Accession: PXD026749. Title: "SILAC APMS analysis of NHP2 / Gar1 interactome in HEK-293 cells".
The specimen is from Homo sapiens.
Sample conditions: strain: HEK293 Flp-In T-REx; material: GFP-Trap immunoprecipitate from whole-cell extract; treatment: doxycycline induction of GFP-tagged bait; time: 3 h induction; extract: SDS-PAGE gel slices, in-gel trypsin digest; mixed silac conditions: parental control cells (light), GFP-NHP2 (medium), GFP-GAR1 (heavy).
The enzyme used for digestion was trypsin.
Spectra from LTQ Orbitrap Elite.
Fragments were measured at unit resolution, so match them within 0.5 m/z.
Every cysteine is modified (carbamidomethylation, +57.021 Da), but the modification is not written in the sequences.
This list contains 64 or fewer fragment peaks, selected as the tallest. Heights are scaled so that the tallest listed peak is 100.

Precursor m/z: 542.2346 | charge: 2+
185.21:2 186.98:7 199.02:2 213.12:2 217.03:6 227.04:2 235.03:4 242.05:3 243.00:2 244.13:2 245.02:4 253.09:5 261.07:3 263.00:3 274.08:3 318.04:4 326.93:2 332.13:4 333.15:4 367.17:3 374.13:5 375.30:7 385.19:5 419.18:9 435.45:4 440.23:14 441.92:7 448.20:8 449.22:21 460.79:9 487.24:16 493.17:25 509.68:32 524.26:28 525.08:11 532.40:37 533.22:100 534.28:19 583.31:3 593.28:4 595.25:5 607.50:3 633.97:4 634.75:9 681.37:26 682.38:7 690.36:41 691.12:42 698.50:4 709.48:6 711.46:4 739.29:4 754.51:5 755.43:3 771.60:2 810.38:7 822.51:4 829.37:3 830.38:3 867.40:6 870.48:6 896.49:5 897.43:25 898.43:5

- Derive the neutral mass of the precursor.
  First m/z − 1.00728, then × 2: 1082.455 Da.

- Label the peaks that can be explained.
  y1 = 185.21, y3 = 419.18, y4 = 534.28, y5 = 681.37, y6 = 810.38, y7 = 897.43, y7 2+ = 449.22, b3 = 274.08, y7-H2O 2+ = 440.23, b4-H2O = 385.19, precursor-H2O 2+ = 533.22, y5 isotope = 682.38, y7 isotope = 898.43

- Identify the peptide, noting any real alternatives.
  GESEFDSFR[+10.0083]
Chance of being right: 0.99
Runners-up: none in contention

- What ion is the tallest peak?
  m/z 533.22, ion precursor-H2O 2+, the whole peptide after loss of water.

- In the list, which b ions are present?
  b3.

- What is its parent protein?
  3'-5' RNA helicase YTHDC2 (YTHDC2, Q9H6S0), residues 182 to 190.

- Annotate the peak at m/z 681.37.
  Peak at m/z 681.37, assigned y5: the last 5 residues (FDSFR), charge 1+.